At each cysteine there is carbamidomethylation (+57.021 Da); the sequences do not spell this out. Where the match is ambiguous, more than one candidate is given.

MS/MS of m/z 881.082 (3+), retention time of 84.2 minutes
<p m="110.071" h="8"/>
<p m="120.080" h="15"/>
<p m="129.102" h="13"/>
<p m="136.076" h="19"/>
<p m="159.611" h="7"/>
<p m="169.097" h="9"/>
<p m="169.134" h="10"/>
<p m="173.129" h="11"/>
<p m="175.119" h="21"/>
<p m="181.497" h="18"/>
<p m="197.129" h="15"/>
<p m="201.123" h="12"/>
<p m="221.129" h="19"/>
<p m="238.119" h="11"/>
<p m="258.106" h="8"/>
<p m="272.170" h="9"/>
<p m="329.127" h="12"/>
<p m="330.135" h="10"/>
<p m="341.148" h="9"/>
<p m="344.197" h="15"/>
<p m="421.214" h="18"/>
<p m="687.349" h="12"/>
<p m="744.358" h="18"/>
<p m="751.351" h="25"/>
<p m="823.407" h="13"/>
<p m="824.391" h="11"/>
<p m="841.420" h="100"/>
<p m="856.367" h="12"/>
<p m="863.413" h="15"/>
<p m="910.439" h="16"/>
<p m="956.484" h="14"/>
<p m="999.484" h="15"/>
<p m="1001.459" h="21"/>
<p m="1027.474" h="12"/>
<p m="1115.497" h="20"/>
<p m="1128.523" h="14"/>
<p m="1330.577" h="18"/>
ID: TFPVFVYGEATVSQNCPPNTQER (confidence 0.90)
Calculated mass: 2640.2279 Da
Explained intensity: 59%
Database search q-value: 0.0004
Protein: AMP-binding enzyme (TGME49_224890, S8F0J5)
Species: Toxoplasma gondii
Residues whose order the peaks leave open: T1-V12, S13-Q14, P18-E22
Identified fragments:
175.12: y1
744.36: y6
841.42: y7
421.21: y7^2+
1001.46: y8
1115.50: y9
1330.58: y11
823.41: y7-H2O
824.39: y7-NH3
221.13: a2
169.13: int(PV-CO)
173.13: int(TV-CO)
197.13: int(PV)
201.12: int(TV)
344.20: int(FPV)
120.08: immonium F
136.08: immonium Y

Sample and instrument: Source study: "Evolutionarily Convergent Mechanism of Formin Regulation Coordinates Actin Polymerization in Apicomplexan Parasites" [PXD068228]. This sample is of Toxoplasma gondii ME49 origin. Recorded for this sample: strain: ME49; extract: in-gel tryptic digest. Digest: trypsin. MS instrument: Orbitrap Eclipse.